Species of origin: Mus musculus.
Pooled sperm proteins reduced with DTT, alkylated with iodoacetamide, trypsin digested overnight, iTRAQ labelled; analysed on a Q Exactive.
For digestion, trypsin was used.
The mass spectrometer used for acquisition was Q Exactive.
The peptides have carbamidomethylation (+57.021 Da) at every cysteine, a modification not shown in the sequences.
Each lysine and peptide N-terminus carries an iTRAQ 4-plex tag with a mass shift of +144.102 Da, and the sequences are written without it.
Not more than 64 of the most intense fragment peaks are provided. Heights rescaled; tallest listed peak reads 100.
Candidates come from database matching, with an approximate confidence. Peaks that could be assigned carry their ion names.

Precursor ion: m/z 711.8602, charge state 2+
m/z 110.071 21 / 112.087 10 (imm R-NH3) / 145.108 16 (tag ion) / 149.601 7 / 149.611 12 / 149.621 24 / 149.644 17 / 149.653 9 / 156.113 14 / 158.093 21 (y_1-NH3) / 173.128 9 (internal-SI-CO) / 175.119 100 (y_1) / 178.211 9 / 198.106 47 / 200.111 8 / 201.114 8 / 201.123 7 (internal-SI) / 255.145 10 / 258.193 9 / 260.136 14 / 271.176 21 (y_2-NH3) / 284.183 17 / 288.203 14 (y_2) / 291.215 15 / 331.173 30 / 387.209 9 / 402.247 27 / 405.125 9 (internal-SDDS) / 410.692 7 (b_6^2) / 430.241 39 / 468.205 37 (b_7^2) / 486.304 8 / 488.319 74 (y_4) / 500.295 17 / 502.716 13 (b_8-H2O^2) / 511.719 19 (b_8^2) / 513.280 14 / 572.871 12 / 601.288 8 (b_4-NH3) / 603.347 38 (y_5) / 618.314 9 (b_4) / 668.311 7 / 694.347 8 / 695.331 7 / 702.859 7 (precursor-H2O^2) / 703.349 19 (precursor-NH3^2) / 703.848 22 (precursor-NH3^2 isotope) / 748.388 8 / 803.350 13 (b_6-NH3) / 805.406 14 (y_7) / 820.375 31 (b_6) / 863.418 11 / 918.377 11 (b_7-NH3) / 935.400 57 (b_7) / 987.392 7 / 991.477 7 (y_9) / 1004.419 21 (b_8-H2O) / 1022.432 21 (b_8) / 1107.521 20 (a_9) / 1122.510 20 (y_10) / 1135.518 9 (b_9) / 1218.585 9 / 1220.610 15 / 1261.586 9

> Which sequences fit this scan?
RMGESDDSILR
Probability correct: 99%

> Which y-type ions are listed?
y1, y2, y4, y5, y7, y9 and y10.

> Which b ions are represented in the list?
b4, b6, b7, b8 and b9.

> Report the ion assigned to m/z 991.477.
m/z 991.477 is due to y_9, that is, the last 9 residues (GESDDSILR), charge 1+.